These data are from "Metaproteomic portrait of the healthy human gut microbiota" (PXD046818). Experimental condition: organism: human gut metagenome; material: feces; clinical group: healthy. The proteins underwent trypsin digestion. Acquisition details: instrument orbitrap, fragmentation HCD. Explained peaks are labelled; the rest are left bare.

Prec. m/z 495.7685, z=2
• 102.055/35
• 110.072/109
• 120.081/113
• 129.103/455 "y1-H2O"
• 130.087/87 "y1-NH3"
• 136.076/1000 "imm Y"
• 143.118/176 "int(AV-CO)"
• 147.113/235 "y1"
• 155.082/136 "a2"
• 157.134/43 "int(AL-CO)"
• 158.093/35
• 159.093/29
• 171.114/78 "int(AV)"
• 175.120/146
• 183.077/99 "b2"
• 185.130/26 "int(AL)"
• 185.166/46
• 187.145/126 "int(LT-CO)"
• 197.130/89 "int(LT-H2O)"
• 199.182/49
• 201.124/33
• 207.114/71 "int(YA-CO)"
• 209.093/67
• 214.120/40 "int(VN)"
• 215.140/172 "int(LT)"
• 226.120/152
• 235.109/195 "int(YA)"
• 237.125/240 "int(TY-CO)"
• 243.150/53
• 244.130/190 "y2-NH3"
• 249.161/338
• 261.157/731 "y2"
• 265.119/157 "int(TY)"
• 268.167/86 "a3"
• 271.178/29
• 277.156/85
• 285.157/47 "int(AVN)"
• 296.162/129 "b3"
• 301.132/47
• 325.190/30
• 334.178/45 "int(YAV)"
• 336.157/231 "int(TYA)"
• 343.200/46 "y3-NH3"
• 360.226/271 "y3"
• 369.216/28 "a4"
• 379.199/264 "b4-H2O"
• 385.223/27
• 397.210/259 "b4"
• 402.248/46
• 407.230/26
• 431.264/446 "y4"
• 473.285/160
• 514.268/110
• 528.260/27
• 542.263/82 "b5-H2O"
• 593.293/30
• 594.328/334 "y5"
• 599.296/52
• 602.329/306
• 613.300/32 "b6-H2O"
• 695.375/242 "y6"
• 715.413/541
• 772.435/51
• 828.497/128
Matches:
#1 [Gln->pyro-Glu]-QALTYAVNK - 99%
Modifications: cyclisation to pyroglutamate on the N-terminus; Molecular formula: C45H71N11O14; Precursor error: +4.3 ppm